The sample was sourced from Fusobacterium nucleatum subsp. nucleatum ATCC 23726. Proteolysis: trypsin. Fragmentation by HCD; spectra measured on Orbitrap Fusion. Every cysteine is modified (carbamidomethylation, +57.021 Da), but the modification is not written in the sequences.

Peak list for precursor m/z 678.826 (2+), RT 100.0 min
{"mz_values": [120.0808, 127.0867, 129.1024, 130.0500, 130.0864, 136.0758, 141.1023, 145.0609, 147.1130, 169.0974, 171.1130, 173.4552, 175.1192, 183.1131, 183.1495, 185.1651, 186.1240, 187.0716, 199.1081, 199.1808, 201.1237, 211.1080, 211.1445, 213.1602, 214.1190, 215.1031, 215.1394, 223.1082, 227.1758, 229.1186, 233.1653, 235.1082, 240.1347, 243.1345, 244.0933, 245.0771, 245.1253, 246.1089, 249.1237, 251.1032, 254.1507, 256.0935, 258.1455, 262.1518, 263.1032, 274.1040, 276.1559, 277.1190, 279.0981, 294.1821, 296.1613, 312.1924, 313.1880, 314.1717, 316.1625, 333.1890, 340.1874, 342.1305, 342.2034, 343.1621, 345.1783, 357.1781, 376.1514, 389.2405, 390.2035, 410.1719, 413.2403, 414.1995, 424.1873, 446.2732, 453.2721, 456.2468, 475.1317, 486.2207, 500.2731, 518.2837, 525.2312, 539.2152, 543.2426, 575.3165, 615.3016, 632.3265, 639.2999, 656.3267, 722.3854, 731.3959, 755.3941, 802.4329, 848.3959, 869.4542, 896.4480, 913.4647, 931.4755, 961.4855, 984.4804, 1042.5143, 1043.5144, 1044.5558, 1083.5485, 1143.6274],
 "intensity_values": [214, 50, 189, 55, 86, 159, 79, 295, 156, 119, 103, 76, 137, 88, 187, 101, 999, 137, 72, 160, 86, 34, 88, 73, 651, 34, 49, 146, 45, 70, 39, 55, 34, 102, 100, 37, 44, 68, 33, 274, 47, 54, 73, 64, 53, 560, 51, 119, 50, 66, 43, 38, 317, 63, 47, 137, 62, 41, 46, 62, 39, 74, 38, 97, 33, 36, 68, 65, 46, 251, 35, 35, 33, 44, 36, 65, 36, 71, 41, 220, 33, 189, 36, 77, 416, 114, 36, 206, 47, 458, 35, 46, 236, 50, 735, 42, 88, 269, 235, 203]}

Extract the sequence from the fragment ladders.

The 2+ precursor ion, m/z 678.826, has neutral mass 1355.637 Da.

y series read C-terminus first; origin at water plus a proton (19.018):
y1 175.1192: +156.1014 = R
y2 262.1518: +87.0326 = S
y3 333.1890: +71.0372 = A
y4 446.2732: +113.0842 = L/I
y5 575.3165: +129.0433 = E
y6 722.3854: +147.0689 = F
y7 869.4542: +147.0688 = F
y8 984.4804: +115.0262 = D
y9 1083.5485: +99.0681 = V
Whole peptide (MH+) minus the last y ion: 273.10 = a gap that may be C(+57.02) + L/I, or S + W (this step gives no order)

b series, read from the N-terminus, starting from a proton (1.007):
b2 145.0609: +144.0536 = a gap that may be G + S (this step gives no order)
b3 274.1040: +129.0431 = E

Partial sequence: [gap 144.0536]EVDFFELASR. Any L could be I.

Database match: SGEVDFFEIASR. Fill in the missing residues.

Gap 144.0536 -> SG (144.053)
Peptide mass: 1355.636 Da (calculated).

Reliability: high, 99%
Matched peaks:
| m/z | ion |
|---|---|
| 984.4804 | y8 |
| 274.1040 | b3 |
| 869.4542 | y7 |
| 722.3854 | y6 |
| 145.0609 | b2 |
| 446.2732 | y4 |
| 1083.5485 | y9 |
| 575.3165 | y5 |
| 120.0808 | immonium F |
| 175.1192 | y1 |
| 333.1890 | y3 |
| 539.2152 | internal DFFE |
| 246.1089 | a3 |
| 262.1518 | y2 |
| 314.1717 | internal EIA |
| 256.0935 | b3-H2O |
| 316.1625 | y3-NH3 |
| 424.1873 | internal FFE |
| 245.1253 | y2-NH3 |
| 296.1613 | internal EIA-H2O |
| 410.1719 | internal DFF |
| 390.2035 | internal FEI |